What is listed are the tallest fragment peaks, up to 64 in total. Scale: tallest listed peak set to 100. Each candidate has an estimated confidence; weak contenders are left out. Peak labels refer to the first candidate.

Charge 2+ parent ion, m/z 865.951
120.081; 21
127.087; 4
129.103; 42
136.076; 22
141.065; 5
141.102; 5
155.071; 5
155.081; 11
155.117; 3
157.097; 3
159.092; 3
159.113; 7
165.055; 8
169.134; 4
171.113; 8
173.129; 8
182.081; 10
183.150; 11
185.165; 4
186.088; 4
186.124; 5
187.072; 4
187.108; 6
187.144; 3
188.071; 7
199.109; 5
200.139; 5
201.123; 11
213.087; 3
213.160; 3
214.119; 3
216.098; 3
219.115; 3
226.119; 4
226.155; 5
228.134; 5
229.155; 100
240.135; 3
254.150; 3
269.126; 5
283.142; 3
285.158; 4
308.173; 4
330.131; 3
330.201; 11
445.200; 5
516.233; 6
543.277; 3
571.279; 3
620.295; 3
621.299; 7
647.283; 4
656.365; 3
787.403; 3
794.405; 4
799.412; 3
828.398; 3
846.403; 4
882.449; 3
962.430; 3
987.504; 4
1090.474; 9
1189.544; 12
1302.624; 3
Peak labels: a2 159.113, b2 187.108, y2 229.155, int EEA 330.131, y3 330.201, b4 445.200, b5 516.233, b6 647.283, b8-H2O 828.398, b8 846.403, b10 1090.474, b11 1189.544, b12 1302.624
Candidate sequences:
  SVEEAMKADEVIVTPL, 99%
Mods: none
Chemical formula: C75H127N17O27S
Backbone bonds with an ion: 10 of 15
From protein: ATP citrate lyase, alpha subunit (aclA, A0A0K2G940)
Precursor neutral mass: 1729.887 Da
Order not fixed by the main ion series: S1-V2, K7-A8, D9-E10, P15-L16

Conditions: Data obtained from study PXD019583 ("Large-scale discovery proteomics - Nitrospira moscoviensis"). Sample origin: Nitrospira moscoviensis. Recorded for this sample: strain: M-1; genome: NZ_CP011801.1; material: cells; medium: NOB mineral salts medium with nitrite; setting: membrane bioreactor, steady state; extract: membrane protein fraction (DDM solubilised). The digesting enzyme was chymotrypsin. Acquired on Q Exactive.